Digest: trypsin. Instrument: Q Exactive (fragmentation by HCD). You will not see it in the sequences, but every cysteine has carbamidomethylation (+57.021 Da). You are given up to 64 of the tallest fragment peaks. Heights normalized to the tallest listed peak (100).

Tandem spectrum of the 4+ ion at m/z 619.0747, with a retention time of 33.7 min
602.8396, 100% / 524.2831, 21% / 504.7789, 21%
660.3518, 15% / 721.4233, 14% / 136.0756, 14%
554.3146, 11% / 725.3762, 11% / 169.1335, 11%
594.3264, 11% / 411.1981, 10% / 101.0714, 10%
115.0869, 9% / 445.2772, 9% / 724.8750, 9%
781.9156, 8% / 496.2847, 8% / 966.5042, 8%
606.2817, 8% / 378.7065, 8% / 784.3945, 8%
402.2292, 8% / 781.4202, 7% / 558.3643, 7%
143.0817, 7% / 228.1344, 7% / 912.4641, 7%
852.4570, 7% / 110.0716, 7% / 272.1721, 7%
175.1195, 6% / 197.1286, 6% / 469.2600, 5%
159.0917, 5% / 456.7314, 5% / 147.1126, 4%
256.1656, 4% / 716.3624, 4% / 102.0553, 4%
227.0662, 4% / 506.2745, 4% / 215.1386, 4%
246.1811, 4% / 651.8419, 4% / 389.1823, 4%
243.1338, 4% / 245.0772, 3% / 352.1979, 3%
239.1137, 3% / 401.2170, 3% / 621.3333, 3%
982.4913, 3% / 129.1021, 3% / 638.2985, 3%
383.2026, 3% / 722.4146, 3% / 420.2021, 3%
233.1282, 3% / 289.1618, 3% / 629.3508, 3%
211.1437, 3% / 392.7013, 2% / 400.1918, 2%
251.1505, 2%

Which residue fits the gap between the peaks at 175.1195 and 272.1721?
The match is proline (P): gap 97.0526, residue mass 97.0528.

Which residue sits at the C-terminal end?
Residue: arginine (R).

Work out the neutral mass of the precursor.
2472.270 Da, calculated as (m/z − 1.00728) × 4.

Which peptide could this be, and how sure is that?
* ATTHIPYQLEDPVACLHVRPR (99%)

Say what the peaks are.
y1 +R (175.1195), y2 +P (272.1721), y7++ (469.2600), y8++ +A (504.7789), y9++ +V (554.3146), y10++ +P (602.8396), y10+++ (402.2292), y11++ +D (660.3518), y12++ +E (724.8750), y13++ +L (781.4202), b4 (411.1981), b5 +I (524.2831), b6 +P (621.3333), b7 +Y (784.3945), b7++ (392.7013), b8 +Q (912.4641), b8++ (456.7314), y10-NH3++ (594.3264), y11-NH3++ (651.8419), y12-NH3++ (716.3624), y16-H2O++ (966.5042), b5-H2O (506.2745), a4 (383.2026), a5 (496.2847), internal PV-CO (169.1335), internal PV (197.1286), internal IP (211.1437), internal LE-CO (215.1386), internal ED-H2O (227.0662), internal TH (239.1137), internal LE (243.1338), internal ED (245.0772), internal HI (251.1505), internal THI (352.1979), internal PYQ (389.1823), Imm-Q (101.0714), Imm-E (102.0553), Imm-H (110.0716), Imm-Y (136.0756), y12++ M+1 (725.3762), y13++ M+1 (781.9156)

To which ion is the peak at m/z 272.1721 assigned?
Identity of m/z 272.1721: y2 - the last 2 residues (PR), charge 1+.

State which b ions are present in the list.
b4, b5, b6, b7 and b8.

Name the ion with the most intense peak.
The signal at m/z 602.8396 is annotated y10++: the last 10 residues (PVACLHVRPR), charge 2+.